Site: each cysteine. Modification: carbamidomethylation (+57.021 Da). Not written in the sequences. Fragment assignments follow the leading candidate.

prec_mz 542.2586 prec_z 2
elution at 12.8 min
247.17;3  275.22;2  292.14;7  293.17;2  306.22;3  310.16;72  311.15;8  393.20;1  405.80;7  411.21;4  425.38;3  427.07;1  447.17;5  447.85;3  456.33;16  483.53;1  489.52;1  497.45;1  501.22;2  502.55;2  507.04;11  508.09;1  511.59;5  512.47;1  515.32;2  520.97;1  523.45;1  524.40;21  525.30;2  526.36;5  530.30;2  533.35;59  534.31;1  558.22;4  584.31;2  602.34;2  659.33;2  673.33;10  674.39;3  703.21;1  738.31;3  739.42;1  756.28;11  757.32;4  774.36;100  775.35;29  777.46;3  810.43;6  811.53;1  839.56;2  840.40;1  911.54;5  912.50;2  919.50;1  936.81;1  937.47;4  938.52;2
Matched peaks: y2 (310.16); y4 (526.36); y5 (673.33); y6 (810.43); y6 2+ (405.80); y7 (911.54); y7 2+ (456.33); y8 2+ (507.04); b4 (411.21); b5 (558.22); b6 (659.33); b7 (774.36); b8 (937.47); y2-H2O (292.14); b7-H2O (756.28); p-H2O 2+ (533.35); y5 iso1 (674.39); b7-H2O iso1 (757.32); b7 iso1 (775.35); y6 iso1 (811.53); y7 iso1 (912.50); b8 iso1 (938.52)
Possible peptides: {"ATTHFTDYK": "very high, 99%"}
Mods: none | Matched intensity: 79% | Source protein: Pyridoxal 5'-phosphate synthase subunit PdxS (pdxS, P37527) | Protein positions: 254-262 | Organism: Bacillus subtilis | Neutral mass: 1082.503 Da | Residues whose order the peaks leave open: none

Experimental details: Sample origin: Bacillus subtilis subsp. subtilis str. 168. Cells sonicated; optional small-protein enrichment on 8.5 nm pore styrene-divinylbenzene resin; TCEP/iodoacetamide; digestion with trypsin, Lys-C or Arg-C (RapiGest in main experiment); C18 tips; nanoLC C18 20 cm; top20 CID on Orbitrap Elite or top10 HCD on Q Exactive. Recorded for this sample: strain: 168 trp+; material: cells (intracellular proteins); extract: Lys-C digest; method: LTQ Orbitrap Elite, CID. Enzymatic digestion was performed using trypsin. Precursors were fragmented using CID. Fragment tolerance: 0.5 m/z.